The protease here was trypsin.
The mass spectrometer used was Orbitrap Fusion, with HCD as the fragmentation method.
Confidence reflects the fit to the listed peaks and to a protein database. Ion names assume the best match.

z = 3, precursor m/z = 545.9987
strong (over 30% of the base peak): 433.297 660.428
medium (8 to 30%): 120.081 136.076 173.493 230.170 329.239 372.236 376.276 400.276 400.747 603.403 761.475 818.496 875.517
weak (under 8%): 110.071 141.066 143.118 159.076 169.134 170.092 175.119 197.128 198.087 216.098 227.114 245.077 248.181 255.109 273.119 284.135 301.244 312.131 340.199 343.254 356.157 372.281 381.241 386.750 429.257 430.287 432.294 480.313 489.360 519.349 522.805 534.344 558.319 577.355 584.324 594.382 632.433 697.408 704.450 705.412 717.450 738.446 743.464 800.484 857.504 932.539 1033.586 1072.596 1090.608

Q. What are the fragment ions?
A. y(2) at 433.297, b(4) at 660.428, b(2) at 400.276, intact tag at 230.170, y(4) at 603.403, y(1) at 376.276, immonium F at 120.081, b(5) at 761.475, b(1) at 329.239, y(6)-H2O(2+) at 372.236, y(7)-H2O(2+) at 400.747, b(6) at 818.496, b(7) at 875.517, b(8) at 932.539, a(3) at 519.349, internal-TGG-H2O at 198.087, a(1) at 301.244, a(4) at 632.433, internal-TGG at 216.098, internal-TG at 159.076, internal-TG-H2O at 141.066, b(10) at 1090.608, b(5)-H2O at 743.464, b(7)-H2O at 857.504, b(6)-H2O at 800.484, internal-TGGG at 273.119, a(2) at 372.281, y(5) at 704.450, b(9) at 1033.586, y(6)(2+) at 381.241, y(8)-H2O(2+) at 429.257, b(10)-H2O at 1072.596

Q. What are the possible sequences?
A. [TMT6plex]-VAFITGGGTGIGK[TMT6plex] (0.99)